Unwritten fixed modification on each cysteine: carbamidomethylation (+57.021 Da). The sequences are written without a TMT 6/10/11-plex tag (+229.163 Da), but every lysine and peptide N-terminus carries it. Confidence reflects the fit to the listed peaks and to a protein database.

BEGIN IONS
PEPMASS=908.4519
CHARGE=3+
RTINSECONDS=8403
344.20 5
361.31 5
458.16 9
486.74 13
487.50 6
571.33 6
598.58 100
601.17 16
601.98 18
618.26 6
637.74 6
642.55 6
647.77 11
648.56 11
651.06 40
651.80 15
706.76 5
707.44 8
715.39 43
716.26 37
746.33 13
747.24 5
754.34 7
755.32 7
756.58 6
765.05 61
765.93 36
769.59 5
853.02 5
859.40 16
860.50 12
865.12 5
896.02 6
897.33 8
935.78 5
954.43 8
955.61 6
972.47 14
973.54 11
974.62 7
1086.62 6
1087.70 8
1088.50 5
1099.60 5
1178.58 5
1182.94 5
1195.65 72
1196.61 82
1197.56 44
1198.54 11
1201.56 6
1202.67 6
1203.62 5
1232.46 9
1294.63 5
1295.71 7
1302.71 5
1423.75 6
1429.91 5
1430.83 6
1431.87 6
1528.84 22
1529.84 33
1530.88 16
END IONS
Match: QEMQLLNDVEVPGSSIDDYVSR - very high
Modifications: only the fixed ones
Monoisotopic mass: 2722.3323 Da
Error: +0.6 ppm
Matched intensity: 50%
Peaks accounted for: 361.31 y3+ +VSR; 754.34 y6+ +DDY; 954.43 y8+ +SI; 1195.65 y11+ +PGS; 598.58 y11++; 1294.63 y12+ +V; 647.77 y12++; 1423.75 y13+ +E; 618.26 b3+ +QEM; 746.33 b4+ +Q; 859.40 b5+ +L; 972.47 b6+ +L; 486.74 b6++; 1086.62 b7+ +N; 1201.56 b8+ +D; 651.06 b9++ +V; 715.39 b10++ +E; 1528.84 b11+ +V; 765.05 b11++; 344.20 y3-NH3+; 601.17 b3-NH3+ or b8++; 747.24 b4+ iso1; 955.61 y8+ iso1; 973.54 b6+ iso1

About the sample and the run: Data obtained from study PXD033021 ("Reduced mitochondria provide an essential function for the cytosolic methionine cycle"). Organism(s): Paratrimastix pyriformis. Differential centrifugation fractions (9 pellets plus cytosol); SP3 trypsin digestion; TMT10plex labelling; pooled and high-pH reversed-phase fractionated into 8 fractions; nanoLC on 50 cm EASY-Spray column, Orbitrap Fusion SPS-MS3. Experimental condition: material: cells; tmt channels: differential centrifugation subcellular fractions (LOPIT). Protein digestion was performed with trypsin. Tandem mass spectra were obtained on Orbitrap Fusion by means of CID fragmentation. The fragment scans are low resolution (about ±0.5 m/z).